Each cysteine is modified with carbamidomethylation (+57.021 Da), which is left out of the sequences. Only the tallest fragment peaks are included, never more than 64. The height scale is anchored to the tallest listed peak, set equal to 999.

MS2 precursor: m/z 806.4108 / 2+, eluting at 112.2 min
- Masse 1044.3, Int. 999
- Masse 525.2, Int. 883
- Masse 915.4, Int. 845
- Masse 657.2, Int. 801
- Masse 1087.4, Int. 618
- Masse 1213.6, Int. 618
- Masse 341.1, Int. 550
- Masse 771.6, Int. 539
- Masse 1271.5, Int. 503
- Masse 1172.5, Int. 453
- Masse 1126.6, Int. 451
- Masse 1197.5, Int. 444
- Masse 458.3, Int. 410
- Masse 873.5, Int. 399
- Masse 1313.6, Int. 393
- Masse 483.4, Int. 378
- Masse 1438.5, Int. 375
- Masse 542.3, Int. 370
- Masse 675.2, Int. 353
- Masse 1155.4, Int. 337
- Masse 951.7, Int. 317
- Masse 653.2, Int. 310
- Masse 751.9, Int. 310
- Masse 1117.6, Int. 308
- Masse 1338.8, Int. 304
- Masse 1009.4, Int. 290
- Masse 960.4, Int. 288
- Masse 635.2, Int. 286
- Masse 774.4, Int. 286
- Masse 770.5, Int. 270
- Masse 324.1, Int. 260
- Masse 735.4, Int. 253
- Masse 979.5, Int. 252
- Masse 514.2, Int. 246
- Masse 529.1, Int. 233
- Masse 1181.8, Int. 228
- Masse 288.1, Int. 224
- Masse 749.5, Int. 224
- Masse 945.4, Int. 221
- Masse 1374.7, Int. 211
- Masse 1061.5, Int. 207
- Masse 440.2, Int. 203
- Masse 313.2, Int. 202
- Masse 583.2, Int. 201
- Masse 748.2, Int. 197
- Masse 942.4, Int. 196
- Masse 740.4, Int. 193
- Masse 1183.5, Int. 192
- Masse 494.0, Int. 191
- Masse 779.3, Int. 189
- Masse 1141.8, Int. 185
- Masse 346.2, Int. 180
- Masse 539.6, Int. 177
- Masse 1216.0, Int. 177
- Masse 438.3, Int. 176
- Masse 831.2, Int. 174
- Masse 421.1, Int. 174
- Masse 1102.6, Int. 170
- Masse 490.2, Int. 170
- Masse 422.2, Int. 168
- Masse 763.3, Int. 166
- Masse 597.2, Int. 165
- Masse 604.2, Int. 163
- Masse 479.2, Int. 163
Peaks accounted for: 438.3 y3 | 525.2 y4 | 653.2 y5 | 915.4 y7 | 458.3 y7 2+ | 1044.3 y8 | 1172.5 y9 | 1271.5 y10 | 341.1 b3 | 440.2 b4 | 1087.4 b9 | 421.1 y3-NH3 | 635.2 y5-H2O | 324.1 b3-NH3 | 942.4 b8-NH3 | 313.2 a3
Shortlist:
- VLQVQEDFQSYQK, 0.99
Molecular formula: C72H110N18O24 | Theoretical neutral mass: 1610.7940 Da | Error: +8.1 ppm | Bonds covered: 7 of 12 | Observed mass: 1610.807 Da | Residues the ladder does not order: V1-Q3, D7-F8, Y11-K13

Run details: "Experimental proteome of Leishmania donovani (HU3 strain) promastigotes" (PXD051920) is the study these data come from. The analysed material came from Leishmania donovani. Recorded for this sample: strain: HU3; material: promastigote cells; time: mid-logarithmic growth phase; medium: RPMI with 10% fetal bovine serum and hemin. The proteins were cleaved with trypsin. Which instrument? LTQ Orbitrap Velos. MS2 resolution: low (0.5 m/z tolerance).